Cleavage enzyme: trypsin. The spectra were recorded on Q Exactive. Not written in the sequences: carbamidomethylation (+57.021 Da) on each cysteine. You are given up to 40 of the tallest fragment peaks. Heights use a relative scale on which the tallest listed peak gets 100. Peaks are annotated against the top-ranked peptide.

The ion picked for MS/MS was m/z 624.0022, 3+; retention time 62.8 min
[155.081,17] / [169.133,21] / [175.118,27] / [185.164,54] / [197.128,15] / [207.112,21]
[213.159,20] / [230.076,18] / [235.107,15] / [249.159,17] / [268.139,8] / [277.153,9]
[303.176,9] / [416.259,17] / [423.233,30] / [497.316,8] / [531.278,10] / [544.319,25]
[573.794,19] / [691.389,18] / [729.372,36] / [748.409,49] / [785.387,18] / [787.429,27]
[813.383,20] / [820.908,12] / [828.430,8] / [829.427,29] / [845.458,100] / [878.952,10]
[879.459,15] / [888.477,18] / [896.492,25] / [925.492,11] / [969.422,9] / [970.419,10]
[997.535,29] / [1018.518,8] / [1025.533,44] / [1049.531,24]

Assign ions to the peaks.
[(845.46, "y(7)+"), (185.16, "a(2)+"), (748.41, "y(6)+"), (1025.53, "b(9)+"), (423.23, "y(7)++"), (997.54, "a(9)+"), (829.43, "y(14)++"), (175.12, "y(1)+"), (544.32, "y(4)+"), (896.49, "b(8)+"), (213.16, "b(2)+"), (691.39, "y(5)+"), (249.16, "b(4)++"), (155.08, "int PG"), (416.26, "y(3)+"), (879.46, "b(8)-NH3+"), (820.91, "y(14)-NH3++"), (878.95, "y(15)++"), (303.18, "y(2)+"), (497.32, "b(4)+"), (828.43, "y(7)-NH3+")]

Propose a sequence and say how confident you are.
IVQRPTSNEPGFQLQR
Match confidence: confident, 99%
Alternative assignments: none found

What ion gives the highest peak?
Peak at m/z 845.458, assigned y(7)+: the last 7 residues (PGFQLQR), charge 1+.

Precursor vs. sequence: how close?
The expected m/z is 624.0025, making the error -0.5 ppm.

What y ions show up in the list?
y1, y2, y3, y4, y5, y6, y7, y14 and y15.